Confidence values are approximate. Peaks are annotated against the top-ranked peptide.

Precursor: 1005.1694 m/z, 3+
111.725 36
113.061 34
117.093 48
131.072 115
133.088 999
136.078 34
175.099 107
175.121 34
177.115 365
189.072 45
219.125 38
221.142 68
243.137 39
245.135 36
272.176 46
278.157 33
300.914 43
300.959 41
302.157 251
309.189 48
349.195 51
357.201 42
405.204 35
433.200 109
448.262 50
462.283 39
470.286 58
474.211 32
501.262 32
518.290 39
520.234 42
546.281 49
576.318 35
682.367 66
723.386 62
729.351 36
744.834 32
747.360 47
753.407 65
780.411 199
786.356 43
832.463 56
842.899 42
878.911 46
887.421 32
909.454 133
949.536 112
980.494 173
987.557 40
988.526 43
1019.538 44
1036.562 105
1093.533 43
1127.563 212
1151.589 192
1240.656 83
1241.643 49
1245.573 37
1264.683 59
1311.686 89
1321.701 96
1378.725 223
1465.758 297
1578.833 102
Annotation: y(1)+ +R 175.121, y(4)+ +TTA 448.262, y(5)+ +Q 576.318, y(6)+ +F 723.386, y(7)+ +G 780.411, y(8)+ +E 909.454, y(9)+ +A 980.494, y(10)+ +F 1127.563, y(11)+ +L 1240.656, y(12)+ +A 1311.686, b(12)+ 1245.573, b(14)++ +NE 744.834, b(17)++ +TLA 887.421, b(15)-H2O++ 786.356, b(16)-H2O++ 842.899, b(17)-NH3++ 878.911, imm Y 136.078
Leading candidate: GSISHSDVNNYANETLALFAEGFQTTAR, 90%
Modified residues: none
Precursor mass error: +21.6 ppm
Share of listed intensity explained: 22%
Bond coverage: 12 of 27
Likely co-fragmented peptide: GMLMLSGGIDSPVAGYLAMK, charge 2, m/z 1006.02; its peaks: b(2)+ 189.072, y(2)+ 278.157, b(3)+ 302.157, y(3)+ 349.195, b(4)+ 433.200, y(4)+ 462.283, y(6)+ 682.367, b(8)+ 747.360, y(7)+ 753.407, y(9)+ 949.536, y(10)+ 1036.562, y(11)+ 1151.589, y(12)+ 1264.683, y(13)+ 1321.701, y(14)+ 1378.725, y(15)+ 1465.758, y(16)+ 1578.833

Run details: Sample details: material: bacterial cells; medium: meat simulation medium; time: exponential growth phase. The protease used was trypsin. Which instrument and fragmentation? Q Exactive HF-X and HCD.